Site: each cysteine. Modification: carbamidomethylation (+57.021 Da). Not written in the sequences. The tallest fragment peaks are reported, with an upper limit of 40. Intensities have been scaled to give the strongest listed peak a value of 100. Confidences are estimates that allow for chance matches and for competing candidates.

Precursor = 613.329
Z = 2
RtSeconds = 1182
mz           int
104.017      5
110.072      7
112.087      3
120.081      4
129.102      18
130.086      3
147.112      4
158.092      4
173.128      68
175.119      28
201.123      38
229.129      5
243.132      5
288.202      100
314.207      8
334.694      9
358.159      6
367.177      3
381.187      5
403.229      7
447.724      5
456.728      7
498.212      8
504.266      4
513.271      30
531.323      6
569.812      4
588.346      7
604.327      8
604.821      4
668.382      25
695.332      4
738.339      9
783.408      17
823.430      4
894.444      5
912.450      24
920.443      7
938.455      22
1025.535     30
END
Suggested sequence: SILEDHKDLR, probability 0.99
PTMs: none; Elemental formula: C52H88N16O18; Theoretical neutral mass: 1224.6463 Da; Intensity explained: 88%; Organism: Homo sapiens; Stretches of unproven order: none
Peak labels: y1 (175.119); y2 (288.202); y3 (403.229); y4 (531.323); y5 (668.382); y5²⁺ (334.694); y6 (783.408); y7 (912.450); y7²⁺ (456.728); y8 (1025.535); y8²⁺ (513.271); y9²⁺ (569.812); b2 (201.123); b3 (314.207); b6 (695.332); b7 (823.430); b8 (938.455); y1-NH3 (158.092); y7-H2O (894.444); y7-H2O²⁺ (447.724); y8-H2O²⁺ (504.266); b8-H2O (920.443); a2 (173.128); precursor-H2O²⁺ (604.327); precursor-NH3²⁺ (604.821); LE internal (243.132); LED internal (358.159); DHK internal (381.187); imm. H (110.072); imm. R-NH3 (112.087)

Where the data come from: Species: Homo sapiens. Experimental condition: material: ejaculated spermatozoa. Protein digestion was performed with trypsin. The experiment used HCD for fragmentation.